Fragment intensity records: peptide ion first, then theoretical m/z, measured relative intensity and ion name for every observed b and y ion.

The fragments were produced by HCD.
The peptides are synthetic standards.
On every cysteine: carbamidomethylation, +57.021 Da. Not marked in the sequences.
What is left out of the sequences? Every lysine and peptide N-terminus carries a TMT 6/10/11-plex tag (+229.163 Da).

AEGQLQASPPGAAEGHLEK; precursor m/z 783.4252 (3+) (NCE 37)
{301.207, 8} "b1"; {376.276, 23} "y1"; {378.234, 12} "y4^2+"; {406.745, 6} "y5^2+"; {430.250, 14} "b2"; {471.266, 4} "y6^2+"; {487.271, 7} "b3"; {505.318, 38} "y2"; {506.785, 6} "y7^2+"; {542.303, 4} "y8^2+";
{570.814, 7} "y9^2+"; {615.330, 81} "b4"; {618.402, 38} "y3"; {619.341, 29} "y10^2+"; {667.867, 100} "y11^2+"; {711.383, 7} "y12^2+"; {728.414, 41} "b5"; {755.461, 12} "y4"; {812.483, 23} "y5"; {856.473, 32} "b6";
{865.937, 1} "b16^2+"; {927.510, 28} "b7"; {941.525, 8} "y6"; {1012.562, 8} "y7"; {1014.542, 40} "b8"; {1083.600, 4} "y8"; {1140.621, 8} "y9"; {1237.674, 19} "y10"; {1334.727, 9} "y11"; {1336.706, 3} "b12";
{1421.759, 1} "y12"

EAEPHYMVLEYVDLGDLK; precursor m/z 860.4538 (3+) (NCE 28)
{376.276, 31} "y1"; {397.206, 28} "b5^2+"; {478.737, 41} "b6^2+"; {489.360, 25} "y2"; {544.258, 52} "b7^2+"; {559.292, 17} "b3"; {593.792, 78} "b8^2+"; {604.387, 13} "y3"; {650.334, 30} "b9^2+"; {661.408, 54} "y4";
{714.855, 100} "b10^2+"; {774.492, 22} "y5"; {793.404, 12} "b5"; {796.387, 43} "b11^2+"; {845.921, 23} "b12^2+"; {889.519, 44} "y6"; {903.435, 61} "b13^2+"; {959.977, 10} "b14^2+"; {988.588, 26} "y7"; {1046.001, 10} "b16^2+";
{1151.651, 24} "y8"; {1186.576, 7} "b8"; {1280.694, 16} "y9"; {1393.778, 14} "y10"

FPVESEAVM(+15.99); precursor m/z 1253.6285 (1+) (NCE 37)
{166.053, 5} "y1"; {265.122, 3} "y2"; {377.239, 100} "b1"; {474.291, 19} "b2"; {573.360, 25} "b3"; {702.402, 34} "b4"; {789.434, 17} "b5"; {918.477, 39} "b6"; {989.514, 23} "b7"; {1088.583, 5} "b8"

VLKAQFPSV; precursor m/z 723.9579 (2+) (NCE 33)
{205.118, 3} "y2"; {302.171, 30} "y3"; {329.239, 12} "b1"; {435.812, 7} "b4^2+"; {442.323, 5} "b2"; {449.239, 9} "y4"; {499.842, 58} "b5^2+"; {573.376, 100} "b6^2+"; {621.902, 6} "b7^2+"; {665.418, 16} "b8^2+";
{799.581, 2} "b3"; {870.618, 2} "b4"; {998.676, 7} "b5"; {1005.593, 2} "y7"; {1118.677, 4} "y8"; {1145.745, 7} "b6"